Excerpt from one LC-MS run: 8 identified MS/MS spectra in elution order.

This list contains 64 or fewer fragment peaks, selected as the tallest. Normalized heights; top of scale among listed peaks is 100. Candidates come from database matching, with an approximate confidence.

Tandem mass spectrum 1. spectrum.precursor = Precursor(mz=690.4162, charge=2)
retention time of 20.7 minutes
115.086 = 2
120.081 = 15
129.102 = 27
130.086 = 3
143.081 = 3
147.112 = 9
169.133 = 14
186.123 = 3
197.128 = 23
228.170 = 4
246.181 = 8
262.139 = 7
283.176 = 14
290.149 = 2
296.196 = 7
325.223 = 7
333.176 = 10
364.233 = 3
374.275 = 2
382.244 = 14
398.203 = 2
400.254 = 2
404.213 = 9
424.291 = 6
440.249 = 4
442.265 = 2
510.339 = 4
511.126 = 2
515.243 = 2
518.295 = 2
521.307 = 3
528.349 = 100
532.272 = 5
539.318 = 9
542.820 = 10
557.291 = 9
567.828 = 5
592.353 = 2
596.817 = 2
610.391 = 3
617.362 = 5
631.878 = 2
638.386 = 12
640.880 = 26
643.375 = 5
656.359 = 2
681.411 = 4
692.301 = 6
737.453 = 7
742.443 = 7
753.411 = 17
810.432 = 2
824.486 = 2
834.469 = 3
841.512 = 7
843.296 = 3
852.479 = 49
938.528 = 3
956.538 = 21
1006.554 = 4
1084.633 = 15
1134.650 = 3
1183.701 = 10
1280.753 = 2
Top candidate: VPVKDVVDPGKVK (confidence 99%)
Molecular formula: C63H110N16O18
Calculated monoisotopic mass: 1378.8184 Da
Precursor mass error: -0.4 ppm
Peak annotations: 129.102 = y1-18, 130.086 = y1-17, 147.112 = y1, 169.133 = a2, 186.123 = GK internal, 197.128 = b2, 228.170 = y2-18, 246.181 = y2, 283.176 = PGK internal, 296.196 = b3, 325.223 = PVK internal, 374.275 = y3, 382.244 = PGKV internal, 398.203 = DPGK internal, 424.291 = b4, 440.249 = PVKD internal, 442.265 = VKDV internal, 521.307 = b5-18, 528.349 = y5, 539.318 = b5, 542.820 = y10^2+, 567.828 = b11^2+, 592.353 = y11^2+, 610.391 = a6, 617.362 = b12^2+, 631.878 = y12-18^2+, 638.386 = b6, 640.880 = y12^2+, 643.375 = y6, 681.411 = parent-18^2+, 737.453 = b7, 742.443 = y7, 824.486 = y8-17, 834.469 = b8-18, 841.512 = y8, 852.479 = b8, 938.528 = y9-18, 956.538 = y9, 1006.554 = b10, 1084.633 = y10, 1134.650 = b11, 1183.701 = y11, 1280.753 = y12

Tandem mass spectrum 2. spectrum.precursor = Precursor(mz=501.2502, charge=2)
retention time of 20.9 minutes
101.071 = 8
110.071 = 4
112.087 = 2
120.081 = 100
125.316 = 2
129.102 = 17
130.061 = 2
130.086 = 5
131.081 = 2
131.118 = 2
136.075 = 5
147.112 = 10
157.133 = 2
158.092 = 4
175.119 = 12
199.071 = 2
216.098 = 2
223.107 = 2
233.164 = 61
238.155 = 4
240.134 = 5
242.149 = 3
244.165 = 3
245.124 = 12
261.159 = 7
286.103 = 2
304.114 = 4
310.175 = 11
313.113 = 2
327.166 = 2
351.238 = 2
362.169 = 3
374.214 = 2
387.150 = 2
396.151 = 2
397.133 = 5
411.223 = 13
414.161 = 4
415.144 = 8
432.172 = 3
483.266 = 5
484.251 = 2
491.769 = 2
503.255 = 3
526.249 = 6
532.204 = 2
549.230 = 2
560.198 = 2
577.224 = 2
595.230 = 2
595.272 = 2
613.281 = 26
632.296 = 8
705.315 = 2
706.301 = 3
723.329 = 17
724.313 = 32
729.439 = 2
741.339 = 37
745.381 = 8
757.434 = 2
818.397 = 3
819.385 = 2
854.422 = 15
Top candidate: FLQSDTYK (confidence 99%)
Molecular formula: C46H68N10O15
Calculated monoisotopic mass: 1000.4866 Da
Precursor mass error: -0.7 ppm
Peak annotations: 101.071 = imm Q, 120.081 = imm F, 129.102 = y1-18, 130.086 = y1-17, 136.075 = imm Y, 147.112 = y1, 216.098 = QS internal, 233.164 = a2, 242.149 = LQ internal, 261.159 = b2, 286.103 = SDT-18 internal, 304.114 = SDT internal, 310.175 = y2, 362.169 = y6-18^2+, 411.223 = y3, 432.172 = QSDT internal, 526.249 = y4, 595.272 = y5-18, 613.281 = y5, 723.329 = y6-18, 724.313 = y6-17, 741.339 = y6, 854.422 = y7

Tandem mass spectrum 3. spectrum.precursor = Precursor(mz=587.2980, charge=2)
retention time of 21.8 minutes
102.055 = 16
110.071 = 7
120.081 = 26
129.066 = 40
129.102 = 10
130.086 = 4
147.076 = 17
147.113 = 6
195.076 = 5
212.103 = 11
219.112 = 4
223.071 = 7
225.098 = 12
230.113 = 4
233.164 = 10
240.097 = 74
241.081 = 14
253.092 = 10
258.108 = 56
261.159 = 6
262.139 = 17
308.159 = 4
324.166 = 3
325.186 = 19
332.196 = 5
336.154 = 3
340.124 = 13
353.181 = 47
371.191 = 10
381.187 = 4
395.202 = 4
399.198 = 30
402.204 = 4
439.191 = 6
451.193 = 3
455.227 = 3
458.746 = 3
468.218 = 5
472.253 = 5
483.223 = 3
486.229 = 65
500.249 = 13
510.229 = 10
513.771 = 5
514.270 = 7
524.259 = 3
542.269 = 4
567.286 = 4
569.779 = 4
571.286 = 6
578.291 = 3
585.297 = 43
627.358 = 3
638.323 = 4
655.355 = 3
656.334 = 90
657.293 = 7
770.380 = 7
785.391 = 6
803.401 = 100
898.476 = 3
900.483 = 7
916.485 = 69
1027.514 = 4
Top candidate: EQLFAVSHDK (confidence 99%)
Molecular formula: C52H80N14O17
Calculated monoisotopic mass: 1172.5826 Da
Precursor mass error: -1.0 ppm
Peak annotations: 102.055 = a1, 110.071 = imm H, 120.081 = imm F, 129.102 = y1-18, 130.086 = y1-17, 147.113 = y1, 219.112 = FA internal, 225.098 = SH internal, 230.113 = a2, 233.164 = LF-28 internal, 240.097 = b2-18, 241.081 = b2-17, 253.092 = HD internal, 258.108 = b2, 261.159 = LF internal, 262.139 = y2, 324.166 = VSH internal, 332.196 = LFA internal, 340.124 = SHD internal, 353.181 = b3-18, 371.191 = b3, 381.187 = y3-18, 395.202 = AVSH internal, 399.198 = y3, 402.204 = y7^2+, 439.191 = VSHD internal, 458.746 = y8^2+, 468.218 = y4-18, 486.229 = y4, 500.249 = b4-18, 513.771 = y9-18^2+, 567.286 = y5-18, 571.286 = b5-18, 578.291 = parent-18^2+, 585.297 = y5, 638.323 = y6-18, 656.334 = y6, 785.391 = y7-18, 803.401 = y7, 898.476 = y8-18, 916.485 = y8, 1027.514 = y9-17

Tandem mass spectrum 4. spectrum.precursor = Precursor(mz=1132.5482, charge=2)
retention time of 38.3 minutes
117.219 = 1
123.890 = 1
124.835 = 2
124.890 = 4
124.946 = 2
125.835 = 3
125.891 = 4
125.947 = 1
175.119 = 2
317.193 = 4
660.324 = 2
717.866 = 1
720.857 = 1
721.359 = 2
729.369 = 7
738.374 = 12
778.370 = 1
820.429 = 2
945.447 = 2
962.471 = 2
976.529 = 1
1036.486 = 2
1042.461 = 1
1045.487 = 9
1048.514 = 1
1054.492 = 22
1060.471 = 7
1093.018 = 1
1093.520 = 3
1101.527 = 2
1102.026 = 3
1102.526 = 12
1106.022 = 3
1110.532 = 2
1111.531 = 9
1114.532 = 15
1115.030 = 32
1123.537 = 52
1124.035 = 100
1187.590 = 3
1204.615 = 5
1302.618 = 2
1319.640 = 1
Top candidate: YYTVFDRDNNRVGFAEAAR (confidence 90%)
Molecular formula: C100H146N30O31
Calculated monoisotopic mass: 2263.0770 Da
Precursor mass error: +2.1 ppm
Peak annotations: 175.119 = y1, 317.193 = y3, 660.324 = y12^2+, 721.359 = y7, 729.369 = y13-18^2+, 738.374 = y13^2+, 820.429 = y8, 945.447 = b7, 976.529 = y9, 1036.486 = b18-18^2+, 1042.461 = b8-18, 1045.487 = b18^2+, 1060.471 = b8, 1123.537 = parent-18^2+, 1124.035 = parent-17^2+, 1187.590 = y11-17, 1204.615 = y11, 1302.618 = y12-17, 1319.640 = y12

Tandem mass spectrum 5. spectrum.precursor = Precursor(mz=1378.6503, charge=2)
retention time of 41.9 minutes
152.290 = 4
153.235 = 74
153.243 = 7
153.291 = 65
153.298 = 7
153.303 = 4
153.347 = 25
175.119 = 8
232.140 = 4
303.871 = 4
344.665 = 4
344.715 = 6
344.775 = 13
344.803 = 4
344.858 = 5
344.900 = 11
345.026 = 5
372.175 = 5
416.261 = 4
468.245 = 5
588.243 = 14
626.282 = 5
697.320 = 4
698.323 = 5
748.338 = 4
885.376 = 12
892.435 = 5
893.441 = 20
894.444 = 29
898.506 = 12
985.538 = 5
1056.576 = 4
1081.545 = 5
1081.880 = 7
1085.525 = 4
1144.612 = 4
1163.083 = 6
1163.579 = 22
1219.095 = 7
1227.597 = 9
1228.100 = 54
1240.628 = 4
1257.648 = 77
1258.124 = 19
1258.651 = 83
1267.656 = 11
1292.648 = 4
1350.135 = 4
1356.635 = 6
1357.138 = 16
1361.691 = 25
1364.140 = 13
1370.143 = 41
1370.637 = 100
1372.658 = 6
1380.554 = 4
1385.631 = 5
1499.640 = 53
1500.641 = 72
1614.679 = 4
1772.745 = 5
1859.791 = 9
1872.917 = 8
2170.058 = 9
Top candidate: (+42.01)-MEERPAETNANVDNSASPSVAQLAGR (confidence 90%)
Molecular formula: C111H182N36O44S
Calculated monoisotopic mass: 2755.2831 Da
Precursor mass error: +1.1 ppm
Peak annotations: 175.119 = y1, 232.140 = y2, 416.261 = y4, 588.243 = b4, 885.376 = b7, 898.506 = y9, 985.538 = y10, 1056.576 = y11, 1163.083 = y23^2+, 1219.095 = y24-17^2+, 1227.597 = y24^2+, 1240.628 = y13-17, 1257.648 = y13, 1258.651 = y13 13C, 1370.143 = parent-17^2+, 1370.637 = parent-17^2+ 13C, 1499.640 = b13, 1500.641 = b13 13C

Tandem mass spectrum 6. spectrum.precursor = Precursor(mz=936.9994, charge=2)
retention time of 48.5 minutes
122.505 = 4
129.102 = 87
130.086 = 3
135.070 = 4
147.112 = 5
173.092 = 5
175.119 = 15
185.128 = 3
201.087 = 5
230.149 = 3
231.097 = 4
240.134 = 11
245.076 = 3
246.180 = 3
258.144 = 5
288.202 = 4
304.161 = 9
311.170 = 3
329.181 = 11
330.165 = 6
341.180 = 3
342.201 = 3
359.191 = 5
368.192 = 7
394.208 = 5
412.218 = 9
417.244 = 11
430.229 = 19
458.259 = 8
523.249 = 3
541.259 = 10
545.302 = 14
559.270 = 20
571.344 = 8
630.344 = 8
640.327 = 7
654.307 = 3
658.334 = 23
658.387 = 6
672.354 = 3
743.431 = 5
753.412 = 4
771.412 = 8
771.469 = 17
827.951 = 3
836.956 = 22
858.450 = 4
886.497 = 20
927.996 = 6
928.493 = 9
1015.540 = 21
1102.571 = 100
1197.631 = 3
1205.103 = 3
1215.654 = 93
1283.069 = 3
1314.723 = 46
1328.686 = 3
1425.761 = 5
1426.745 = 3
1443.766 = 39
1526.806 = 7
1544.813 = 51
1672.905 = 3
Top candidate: AEKTEVLSEDLLQIER (confidence 99%)
Molecular formula: C80H137N21O30
Calculated monoisotopic mass: 1871.9840 Da
Precursor mass error: +0.1 ppm
Peak annotations: 173.092 = a2, 175.119 = y1, 201.087 = b2, 230.149 = KT internal, 231.097 = TE internal, 240.134 = EK-18 internal, 245.076 = ED internal, 258.144 = EK internal, 304.161 = y2, 311.170 = b3-18, 329.181 = b3, 330.165 = TEV internal, 341.180 = EKT-18 internal, 342.201 = EVL internal, 359.191 = EKT internal, 412.218 = b4-18, 417.244 = y3, 430.229 = b4, 458.259 = KTEV internal, 541.259 = b5-18, 545.302 = y4, 559.270 = b5, 630.344 = a6, 640.327 = b6-18, 658.334 = b6, 658.387 = y5, 753.412 = b7-18, 771.469 = y6, 827.951 = y14-18^2+, 836.956 = y14^2+, 858.450 = b8, 886.497 = y7, 927.996 = parent-18^2+, 928.493 = parent-18^2+ 13C, 1015.540 = y8, 1102.571 = y9, 1215.654 = y10, 1314.723 = y11, 1328.686 = b12, 1425.761 = y12-18, 1426.745 = y12-17, 1443.766 = y12, 1526.806 = y13-18, 1544.813 = y13, 1672.905 = y14

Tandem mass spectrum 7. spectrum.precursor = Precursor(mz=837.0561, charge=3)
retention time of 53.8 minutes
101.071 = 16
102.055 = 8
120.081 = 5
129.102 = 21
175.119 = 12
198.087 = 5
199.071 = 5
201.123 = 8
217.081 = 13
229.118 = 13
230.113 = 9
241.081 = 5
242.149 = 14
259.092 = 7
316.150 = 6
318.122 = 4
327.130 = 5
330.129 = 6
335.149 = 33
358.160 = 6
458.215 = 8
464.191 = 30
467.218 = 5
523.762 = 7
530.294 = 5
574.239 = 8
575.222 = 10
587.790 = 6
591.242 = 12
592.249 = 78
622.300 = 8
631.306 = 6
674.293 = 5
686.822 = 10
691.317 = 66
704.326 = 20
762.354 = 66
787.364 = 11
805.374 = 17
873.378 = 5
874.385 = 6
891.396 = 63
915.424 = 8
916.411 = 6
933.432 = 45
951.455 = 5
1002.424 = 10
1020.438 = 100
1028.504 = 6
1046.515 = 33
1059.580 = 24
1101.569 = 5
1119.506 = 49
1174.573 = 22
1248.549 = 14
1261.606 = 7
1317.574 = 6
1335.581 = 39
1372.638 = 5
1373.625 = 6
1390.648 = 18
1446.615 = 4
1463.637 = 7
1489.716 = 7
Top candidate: KMESDLTQLQSEVEEAVQEC(+57.02)R (confidence 99%)
Molecular formula: C101H169N29O41S2
Calculated monoisotopic mass: 2508.1472 Da
Precursor mass error: -0.3 ppm
Peak annotations: 101.071 = imm Q, 102.055 = imm E, 175.119 = y1, 199.071 = ES-18 internal, 201.123 = DL-28 internal, 217.081 = ES internal, 229.118 = DL internal, 230.113 = TQ internal, 241.081 = EE-18 internal, 242.149 = QL internal, 259.092 = EE internal, 316.150 = SDL internal, 318.122 = y2-17, 330.129 = EEA internal, 335.149 = y2, 358.160 = EVE internal, 464.191 = y3, 467.218 = b8^2+, 523.762 = b9^2+, 574.239 = y4-18, 575.222 = y4-17, 587.790 = b10^2+, 591.242 = b5, 592.249 = y4, 622.300 = b11-18^2+, 631.306 = b11^2+, 674.293 = y5-17, 686.822 = b12-18^2+, 691.317 = y5, 704.326 = b6, 762.354 = y6, 787.364 = b7-18, 805.374 = b7, 873.378 = y7-18, 874.385 = y7-18 13C, 891.396 = y7, 915.424 = b8-18, 916.411 = b8-17, 933.432 = b8, 1002.424 = y8-18, 1020.438 = y8, 1028.504 = b9-18, 1046.515 = b9, 1119.506 = y9, 1174.573 = b10, 1248.549 = y10, 1261.606 = b11, 1317.574 = y11-18, 1335.581 = y11, 1372.638 = b12-18, 1373.625 = b12-17, 1390.648 = b12, 1446.615 = y12-17, 1463.637 = y12, 1489.716 = b13

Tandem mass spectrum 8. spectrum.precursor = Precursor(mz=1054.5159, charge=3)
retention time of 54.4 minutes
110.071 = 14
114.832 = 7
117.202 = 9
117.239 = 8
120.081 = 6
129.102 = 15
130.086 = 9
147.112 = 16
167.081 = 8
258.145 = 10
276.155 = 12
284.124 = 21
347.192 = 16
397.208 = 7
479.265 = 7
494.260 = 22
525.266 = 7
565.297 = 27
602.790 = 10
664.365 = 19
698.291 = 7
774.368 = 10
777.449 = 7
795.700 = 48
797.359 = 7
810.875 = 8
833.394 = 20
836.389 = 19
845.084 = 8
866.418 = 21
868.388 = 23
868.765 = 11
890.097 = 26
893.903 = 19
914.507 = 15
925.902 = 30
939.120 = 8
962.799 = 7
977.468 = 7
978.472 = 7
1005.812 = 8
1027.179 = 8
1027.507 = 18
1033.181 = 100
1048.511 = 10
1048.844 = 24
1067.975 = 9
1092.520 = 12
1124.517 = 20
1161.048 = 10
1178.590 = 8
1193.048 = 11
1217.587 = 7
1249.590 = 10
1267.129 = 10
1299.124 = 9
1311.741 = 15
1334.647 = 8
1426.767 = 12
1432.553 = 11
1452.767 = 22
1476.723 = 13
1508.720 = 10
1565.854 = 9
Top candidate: RLRPEEM(+15.99)FETWEDDLNGIHIVAFAEK (confidence 99%)
Molecular formula: C141H213N37O44S
Calculated monoisotopic mass: 3160.5288 Da
Precursor mass error: -0.9 ppm
Peak annotations: 110.071 = imm H, 120.081 = imm F, 129.102 = y1-18, 130.086 = y1-17, 147.112 = y1, 258.145 = y2-18, 276.155 = y2, 347.192 = y3, 494.260 = y4, 565.297 = y5, 602.790 = b9^2+, 664.365 = y6, 777.449 = y7, 810.875 = b12^2+, 868.388 = b13^2+, 914.507 = y8, 925.902 = b14^2+, 1033.181 = parent-64^3+, 1048.511 = parent-18^3+, 1048.844 = parent-17^3+, 1067.975 = b17^2+, 1124.517 = b18^2+, 1193.048 = b19^2+, 1249.590 = b20^2+, 1299.124 = b21^2+, 1311.741 = y12, 1334.647 = b22^2+, 1426.767 = y13

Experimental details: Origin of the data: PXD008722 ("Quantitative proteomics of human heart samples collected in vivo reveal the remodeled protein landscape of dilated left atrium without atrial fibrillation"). The specimen is from Homo sapiens. Sample details: material: right atrium biopsy; clinical group: mitral valve regurgitation; fraction: 12. The peptides result from digestion with trypsin. The instrument was Q Exactive, and the fragmentation method was HCD.